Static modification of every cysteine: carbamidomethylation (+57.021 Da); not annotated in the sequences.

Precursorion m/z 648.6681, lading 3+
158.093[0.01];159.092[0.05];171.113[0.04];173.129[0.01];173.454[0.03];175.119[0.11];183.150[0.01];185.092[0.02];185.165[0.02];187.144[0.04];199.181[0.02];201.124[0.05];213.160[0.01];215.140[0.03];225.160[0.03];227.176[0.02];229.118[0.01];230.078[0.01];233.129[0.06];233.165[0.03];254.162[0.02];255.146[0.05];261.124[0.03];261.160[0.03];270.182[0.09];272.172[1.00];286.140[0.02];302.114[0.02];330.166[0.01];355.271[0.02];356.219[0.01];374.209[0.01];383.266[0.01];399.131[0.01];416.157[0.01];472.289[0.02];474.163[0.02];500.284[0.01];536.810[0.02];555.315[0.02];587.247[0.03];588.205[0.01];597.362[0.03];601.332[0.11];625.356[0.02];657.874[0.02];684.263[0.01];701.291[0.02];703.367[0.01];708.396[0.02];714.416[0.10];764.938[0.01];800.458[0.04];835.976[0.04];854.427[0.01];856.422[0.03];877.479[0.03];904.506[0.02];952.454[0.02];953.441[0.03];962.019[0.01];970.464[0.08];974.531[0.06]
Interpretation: LGVLGDWDNPYLTLDPR (confidence 99%)
Modifications: none
Monoisotopic mass: 1942.9789 Da
Precursor mass error: +1.8 ppm
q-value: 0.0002
Neutral mass: 1942.982 Da
Residues the ladder does not order: L1-G2, G5-D6, W7-D8, L14-D15
Marked peaks:
y1	175.119
y2	272.172
y4	500.284
y5	601.332
y6	714.416
y7	877.479
y8	974.531
b2	171.113
b3	270.182
b4	383.266
b6	555.315
b8	856.422
b9	970.464
y1-NH3	158.093
y2-H2O	254.162
y2-NH3	255.146
b9-H2O	952.454
b9-NH3	953.441
a4	355.271
int(VL-CO)	185.165
int(LT-CO)	187.144
int(LD-CO)	201.124
int(VL)	213.160
int(LT)	215.140
int(LD)	229.118
int(DN)	230.078
int(PY-CO)	233.129
int(PY)	261.124
int(LGD)	286.140
int(DW)	302.114
int(TLD)	330.166
int(PYL)	374.209
int(WDN)	416.157
int(GDWD)	474.163
int(PYLTLD)	703.367
imm. W	159.092

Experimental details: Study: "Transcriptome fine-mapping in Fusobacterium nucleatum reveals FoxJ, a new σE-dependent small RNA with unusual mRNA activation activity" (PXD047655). The sample was sourced from Fusobacterium nucleatum subsp. nucleatum ATCC 23726. Experimental condition: strain: ATCC 23726; material: cells; genome: NZ_CP028109.1. Enzyme: trypsin. Note that the data were acquired on Orbitrap Fusion with HCD fragmentation.